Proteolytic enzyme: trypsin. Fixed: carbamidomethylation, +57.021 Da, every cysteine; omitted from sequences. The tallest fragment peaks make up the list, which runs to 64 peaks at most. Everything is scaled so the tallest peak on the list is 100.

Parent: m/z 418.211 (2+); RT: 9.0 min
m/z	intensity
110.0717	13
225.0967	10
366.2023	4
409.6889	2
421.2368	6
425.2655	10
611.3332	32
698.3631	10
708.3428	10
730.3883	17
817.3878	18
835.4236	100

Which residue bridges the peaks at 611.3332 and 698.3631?
Delta = 87.0299; match: serine (S) (residue mass 87.0320).

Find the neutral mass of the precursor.
Applying (m/z − 1.00728) × 2 yields 834.407 Da.

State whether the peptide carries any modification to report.
Nope.

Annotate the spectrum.
imm H at 110.0717; b(2)+ at 225.0967; y(3)+ at 425.2655; y(5)+ at 611.3332; y(6)+ at 698.3631

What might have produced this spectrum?
* HSADLHR 98%

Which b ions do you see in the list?
b2.

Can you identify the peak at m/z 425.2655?
m/z 425.2655: y(3)+, the last 3 residues (LHR), charge 1+.